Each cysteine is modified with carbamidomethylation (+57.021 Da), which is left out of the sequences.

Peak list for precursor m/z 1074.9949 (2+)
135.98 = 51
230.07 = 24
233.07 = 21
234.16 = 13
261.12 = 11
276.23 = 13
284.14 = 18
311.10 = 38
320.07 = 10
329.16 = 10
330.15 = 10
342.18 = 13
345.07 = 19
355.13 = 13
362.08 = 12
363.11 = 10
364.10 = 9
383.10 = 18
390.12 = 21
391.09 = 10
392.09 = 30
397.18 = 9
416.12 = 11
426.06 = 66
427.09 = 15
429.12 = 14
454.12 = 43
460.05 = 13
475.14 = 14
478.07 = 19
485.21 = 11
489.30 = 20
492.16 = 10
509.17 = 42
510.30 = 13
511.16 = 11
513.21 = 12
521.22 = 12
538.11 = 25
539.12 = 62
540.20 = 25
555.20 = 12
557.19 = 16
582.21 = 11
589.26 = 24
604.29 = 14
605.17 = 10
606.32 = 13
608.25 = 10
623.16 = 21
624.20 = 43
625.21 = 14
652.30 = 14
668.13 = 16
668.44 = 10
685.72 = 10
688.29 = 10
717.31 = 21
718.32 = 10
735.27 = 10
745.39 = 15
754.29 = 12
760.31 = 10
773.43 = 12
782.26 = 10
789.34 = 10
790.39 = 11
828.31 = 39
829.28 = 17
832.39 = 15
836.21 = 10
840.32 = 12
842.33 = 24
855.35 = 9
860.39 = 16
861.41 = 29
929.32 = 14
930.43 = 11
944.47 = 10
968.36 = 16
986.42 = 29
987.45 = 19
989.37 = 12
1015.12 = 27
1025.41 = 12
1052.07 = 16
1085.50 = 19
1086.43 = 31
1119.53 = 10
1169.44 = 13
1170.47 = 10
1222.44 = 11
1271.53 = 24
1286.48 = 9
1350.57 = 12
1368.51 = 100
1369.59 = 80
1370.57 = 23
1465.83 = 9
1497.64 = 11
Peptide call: IDYM(+15.99)IEPGEVGTGFDFQSK, 99%
Modified residues: oxidation on M4; Calculated mass: 2147.9721 Da; Error: +1.4 ppm; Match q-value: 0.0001; Precursor neutral mass: 2147.975 Da
Peak assignments:
  135.98 Y immonium
  345.07 y3-NH3
  362.08 y3
  392.09 b3
  492.16 y4-NH3
  509.17 y4
  510.30 y4 13C
  521.22 b4-H2O
  539.12 b4
  540.20 b4 13C
  624.20 y5
  625.21 y5 13C
  652.30 b5
  754.29 y6-NH3
  828.31 y7
  829.28 y7 13C
  860.39 b7-H2O
  929.32 y8
  930.43 y8 13C
  968.36 y9-H2O
  986.42 y9
  987.45 y9 13C
  1085.50 y10
  1271.53 y12
  1350.57 y13-H2O or a13
  1368.51 y13
  1369.59 y13 13C
  1497.64 y14

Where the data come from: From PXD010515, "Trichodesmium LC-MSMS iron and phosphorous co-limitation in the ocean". Derived from Trichodesmium erythraeum IMS101. The protein sample was treated with trypsin for digestion. Instrument | Orbitrap Fusion. Fragments were measured at unit resolution, so match them within 0.5 m/z.